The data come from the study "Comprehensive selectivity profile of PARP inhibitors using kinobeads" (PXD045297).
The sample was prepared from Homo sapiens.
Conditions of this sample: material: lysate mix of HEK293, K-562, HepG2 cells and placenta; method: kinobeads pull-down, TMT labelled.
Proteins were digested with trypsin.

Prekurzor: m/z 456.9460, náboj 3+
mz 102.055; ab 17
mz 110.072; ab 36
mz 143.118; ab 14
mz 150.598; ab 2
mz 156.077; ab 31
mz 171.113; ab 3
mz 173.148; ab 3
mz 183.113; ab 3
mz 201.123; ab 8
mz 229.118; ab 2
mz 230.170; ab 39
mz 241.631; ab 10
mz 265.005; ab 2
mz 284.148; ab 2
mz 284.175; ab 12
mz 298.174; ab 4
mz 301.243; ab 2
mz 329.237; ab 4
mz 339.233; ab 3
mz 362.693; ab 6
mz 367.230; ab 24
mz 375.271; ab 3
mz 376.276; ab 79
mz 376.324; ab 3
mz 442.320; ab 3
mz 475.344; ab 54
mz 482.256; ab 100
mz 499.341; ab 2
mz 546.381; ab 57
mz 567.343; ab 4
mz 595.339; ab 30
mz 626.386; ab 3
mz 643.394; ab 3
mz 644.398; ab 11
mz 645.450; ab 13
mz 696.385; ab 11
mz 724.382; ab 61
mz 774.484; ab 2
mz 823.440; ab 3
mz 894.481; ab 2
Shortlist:
#1 [TMT6plex]-HDLEVAVK[TMT6plex] (prob. 99%)
Mods: a TMT 6/10/11-plex tag on the N-terminus and a TMT 6/10/11-plex tag on K8 | Bonds covered: 7 of 7 | From protein: Serine/threonine-protein kinase ULK1 (ULK1, O75385) | Residues: 39-46
Fragment matches: 102.055 immonium E, 110.072 immonium H, 143.118 VA-CO internal, 171.113 VA internal, 201.123 DL-CO internal, 229.118 DL internal, 230.170 whole tag, 241.631 b2++, 298.174 b3++, 339.233 a1, 362.693 b4++, 367.230 b1, 376.276 y1, 475.344 y2, 482.256 b2, 546.381 y3, 567.343 a3, 595.339 b3, 645.450 y4, 696.385 a4, 724.382 b4, 774.484 y5, 894.481 b6